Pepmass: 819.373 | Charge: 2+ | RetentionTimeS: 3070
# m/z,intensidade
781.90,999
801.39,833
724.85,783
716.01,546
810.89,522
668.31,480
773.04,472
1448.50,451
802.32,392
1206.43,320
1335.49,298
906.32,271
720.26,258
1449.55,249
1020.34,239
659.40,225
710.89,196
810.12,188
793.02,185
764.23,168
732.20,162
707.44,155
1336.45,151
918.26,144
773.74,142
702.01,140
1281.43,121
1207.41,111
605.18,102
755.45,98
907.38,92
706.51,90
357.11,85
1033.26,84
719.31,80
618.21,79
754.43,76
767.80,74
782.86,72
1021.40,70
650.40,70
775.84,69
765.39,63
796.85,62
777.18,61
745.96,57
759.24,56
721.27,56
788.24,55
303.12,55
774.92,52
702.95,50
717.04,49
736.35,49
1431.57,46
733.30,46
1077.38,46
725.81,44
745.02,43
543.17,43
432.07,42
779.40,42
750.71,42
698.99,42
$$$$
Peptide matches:
1. SLRFTDGENGEEING | near certain
Formula: C67H104N20O28
Intensity explained: 55%
Protein match: Peptide methionine sulfoxide reductase MsrB (msrB, P0A748)
Location: 123-137
Annotation: 303.12 [y3], 357.11 [b3], 432.07 [y4], 543.17 [y5-18], 605.18 [b5], 618.21 [y6], 668.31 [b12^2], 719.31 [y13^2], 720.26 [b6], 721.27 [b6 13C], 724.85 [b13^2], 732.20 [y7], 733.30 [y7 13C], 759.24 [b7-18], 775.84 [y14^2], 777.18 [b7], 781.90 [b14^2], 810.12 [parent-18^2], 906.32 [b8], 907.38 [b8 13C], 918.26 [y9], 1020.34 [b9], 1021.40 [b9 13C], 1033.26 [y10], 1077.38 [b10], 1206.43 [b11], 1207.41 [b11 13C], 1281.43 [y12], 1335.49 [b12], 1336.45 [b12 13C], 1431.57 [b13-17], 1448.50 [b13], 1449.55 [b13 13C]

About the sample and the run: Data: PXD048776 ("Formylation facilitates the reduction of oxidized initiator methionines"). The sample derives from Escherichia coli. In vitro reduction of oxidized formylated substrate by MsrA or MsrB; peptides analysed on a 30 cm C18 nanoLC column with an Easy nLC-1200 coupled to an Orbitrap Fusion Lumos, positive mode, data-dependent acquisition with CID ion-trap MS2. The sample: method: C18 nanoLC, Orbitrap Fusion Lumos, positive mode, DDA CID. Enzymatic digestion was performed using trypsin. Peptides were fragmented with CID. MS2 resolution: low (0.5 m/z tolerance).